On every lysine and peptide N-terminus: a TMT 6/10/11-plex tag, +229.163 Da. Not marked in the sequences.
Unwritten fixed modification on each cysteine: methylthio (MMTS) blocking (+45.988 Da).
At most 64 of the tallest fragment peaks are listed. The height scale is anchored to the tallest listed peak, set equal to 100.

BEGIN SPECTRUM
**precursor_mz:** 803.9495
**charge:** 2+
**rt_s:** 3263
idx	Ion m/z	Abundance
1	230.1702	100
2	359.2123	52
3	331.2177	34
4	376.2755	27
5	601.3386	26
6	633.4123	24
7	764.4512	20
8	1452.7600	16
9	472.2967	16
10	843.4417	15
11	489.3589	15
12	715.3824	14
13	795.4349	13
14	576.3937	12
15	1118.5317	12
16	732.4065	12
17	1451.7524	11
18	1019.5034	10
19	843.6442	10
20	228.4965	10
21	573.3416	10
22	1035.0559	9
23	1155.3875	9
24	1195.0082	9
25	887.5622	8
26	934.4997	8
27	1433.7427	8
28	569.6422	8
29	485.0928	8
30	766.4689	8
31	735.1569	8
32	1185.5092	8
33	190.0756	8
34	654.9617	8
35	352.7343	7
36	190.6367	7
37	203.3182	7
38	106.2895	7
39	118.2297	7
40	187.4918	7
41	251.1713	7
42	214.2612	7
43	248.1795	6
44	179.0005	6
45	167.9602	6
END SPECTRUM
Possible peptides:
#1 ELENQMGSLK [0.99]
Calculated mass: 1605.8802 Da
Explained intensity: 61%
Backbone bonds with an ion: 9 of 9
Precursor neutral mass: 1605.884 Da
Fragment assignments: {"intact tag": 230.1702, "a1": 331.2177, "b1": 359.2123, "y1": 376.2755, "b2": 472.2967, "y2": 489.3589, "a3": 573.3416, "y3": 576.3937, "b3": 601.3386, "y4": 633.4123, "b4": 715.3824, "y5": 764.4512, "precursor-NH3++": 795.4349, "b5": 843.4417, "b8": 1118.5317}

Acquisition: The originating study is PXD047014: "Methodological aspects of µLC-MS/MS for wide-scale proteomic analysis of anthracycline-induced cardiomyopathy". The sample was prepared from Oryctolagus cuniculus. Cleaved with trypsin. Spectra from Q Exactive, fragmentation method HCD.